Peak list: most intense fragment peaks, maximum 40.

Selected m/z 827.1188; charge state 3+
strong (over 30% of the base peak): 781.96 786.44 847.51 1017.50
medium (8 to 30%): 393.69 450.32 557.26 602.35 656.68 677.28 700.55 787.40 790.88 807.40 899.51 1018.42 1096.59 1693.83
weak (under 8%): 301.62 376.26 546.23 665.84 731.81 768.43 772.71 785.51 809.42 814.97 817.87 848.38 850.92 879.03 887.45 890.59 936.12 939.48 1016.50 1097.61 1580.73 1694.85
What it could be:
- [+229.1629]-LYTEAPLPSESYLPSPEK[+229.1629], probability 0.90
Modifications: a TMT 6/10/11-plex tag on the N-terminus and a TMT 6/10/11-plex tag on K18; Bond coverage: 7 of 17; Protein: Inactive phospholipase C-like protein 1 (PLCL1, Q15111); Protein positions: 515-532; Taxon: Homo sapiens; Measured neutral mass: 2478.335 Da; Stretches of unproven order: L1-A5, P6-L7, P8-E10, S11-Y12, P14-S15, P16-E17
What each peak is:
  301.62 y_3(2+)
  376.26 y_1
  393.69 y_5(2+)
  450.32 y_6(2+)
  602.35 y_3
  656.68 b_10-18(2+)
  665.84 b_10(2+)
  700.55 b_11-18(2+)
  731.81 y_11(2+)
  768.43 y_5-18
  781.96 b_12-18(2+)
  786.44 y_5
  787.40 y_5 M+1
  790.88 b_12(2+)
  807.40 b_5
  847.51 b_13(2+)
  899.51 y_6
  939.48 b_15(2+)
  1017.50 b_7
  1018.42 b_7 M+1
  1096.59 b_8-18
  1097.61 b_8-18 M+1
  1580.73 b_12
  1693.83 b_13
  1694.85 b_13 M+1

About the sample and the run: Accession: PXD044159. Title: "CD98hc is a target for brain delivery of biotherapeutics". The sample under study is from Homo sapiens. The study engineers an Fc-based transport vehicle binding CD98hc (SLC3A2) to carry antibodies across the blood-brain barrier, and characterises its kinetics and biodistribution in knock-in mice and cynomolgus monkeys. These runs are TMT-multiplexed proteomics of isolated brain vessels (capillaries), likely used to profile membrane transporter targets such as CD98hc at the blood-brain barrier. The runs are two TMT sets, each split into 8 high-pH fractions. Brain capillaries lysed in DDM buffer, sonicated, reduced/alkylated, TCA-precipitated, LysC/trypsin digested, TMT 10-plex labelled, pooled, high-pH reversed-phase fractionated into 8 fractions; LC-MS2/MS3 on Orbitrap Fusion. Proteolysis was carried out with trypsin. The peptide ions were fragmented by CID; the mass spectrometer was Orbitrap Fusion. Expect fragment mass errors of up to 0.5 m/z.